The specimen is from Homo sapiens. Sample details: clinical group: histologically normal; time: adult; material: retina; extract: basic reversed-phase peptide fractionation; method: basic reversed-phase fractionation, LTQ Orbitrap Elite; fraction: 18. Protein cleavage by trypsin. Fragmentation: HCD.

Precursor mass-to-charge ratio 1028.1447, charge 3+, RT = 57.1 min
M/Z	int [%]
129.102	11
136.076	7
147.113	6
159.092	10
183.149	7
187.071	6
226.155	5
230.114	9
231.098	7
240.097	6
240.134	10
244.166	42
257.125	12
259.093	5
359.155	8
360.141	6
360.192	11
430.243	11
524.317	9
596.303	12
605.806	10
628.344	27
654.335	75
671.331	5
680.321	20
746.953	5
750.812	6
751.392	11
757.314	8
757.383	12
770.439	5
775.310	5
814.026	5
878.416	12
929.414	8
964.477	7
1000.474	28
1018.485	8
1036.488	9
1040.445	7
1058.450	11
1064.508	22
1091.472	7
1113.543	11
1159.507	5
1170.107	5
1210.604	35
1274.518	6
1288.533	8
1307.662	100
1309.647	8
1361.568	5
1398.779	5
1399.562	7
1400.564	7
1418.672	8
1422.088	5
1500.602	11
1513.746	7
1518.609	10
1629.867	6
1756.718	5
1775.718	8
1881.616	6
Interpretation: EKQDLGEEETEETQQPPLGGEEPTWPK as its M+1 isotope
Chance of being right: 90%
Calculated mass: 3080.4098 Da
Backbone bonds with an ion: 14 of 26
Protein: Mitochondrial inner membrane m-AAA protease component paraplegin (SPG7, Q9UQ90)
Protein positions: 769-795
Species: Homo sapiens
Measured neutral mass: 3081.412 Da (M+1 peak)
Order not fixed by the main ion series: E1-G6, E12-Q15, G19-E21, P23-T24
Marked peaks: 129.102 (y1-H2O+); 147.113 (y1+); 159.092 (imm(W)); 187.071 (internal-GE); 226.155 (y2-H2O+); 230.114 (internal-TQ); 231.098 (internal-ET); 240.134 (b2-H2O+); 244.166 (y2+); 257.125 (internal-QQ); 259.093 (internal-EE); 359.155 (internal-ETQ); 360.141 (internal-EET); 430.243 (y3+); 596.303 (b5-H2O+); 605.806 (y11++); 628.344 (y5+); 654.335 (y12++); 671.331 (b6+); 750.812 (b13-H2O++); 757.383 (y6+); 929.414 (b8+); 1000.474 (y9+); 1040.445 (b9-H2O+); 1058.450 (b9+); 1113.543 (y10+); 1159.507 (b10+); 1210.604 (y11+); 1288.533 (b11+); 1307.662 (y12+); 1399.562 (b12-H2O+); 1400.564 (b12-NH3+); 1418.672 (y13-NH3+); 1756.718 (b15-H2O+)